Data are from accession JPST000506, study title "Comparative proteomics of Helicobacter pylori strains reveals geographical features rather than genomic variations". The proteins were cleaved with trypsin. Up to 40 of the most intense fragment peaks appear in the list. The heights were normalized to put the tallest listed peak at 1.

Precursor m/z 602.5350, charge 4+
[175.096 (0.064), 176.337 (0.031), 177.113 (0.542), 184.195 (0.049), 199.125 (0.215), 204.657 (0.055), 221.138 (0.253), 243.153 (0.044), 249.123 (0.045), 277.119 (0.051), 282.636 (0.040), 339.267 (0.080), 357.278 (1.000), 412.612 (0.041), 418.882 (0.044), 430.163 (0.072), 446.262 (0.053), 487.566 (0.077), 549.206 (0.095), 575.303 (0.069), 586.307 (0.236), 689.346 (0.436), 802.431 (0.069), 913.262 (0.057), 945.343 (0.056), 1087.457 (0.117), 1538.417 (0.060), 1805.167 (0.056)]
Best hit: DM[Oxidation]TIAHLC[Carbamidomethyl]EIFEEINEDALK
Match confidence: 0.90
Chemical formula: C103H163N25O37S2
Precursor error: +1.1 ppm
Matched intensity: 19%
Cleavages seen: 5 of 19
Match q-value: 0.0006
Ions assigned: 446.26 = y4; 575.30 = y5; 689.35 = y6; 802.43 = y7; 1087.46 = b9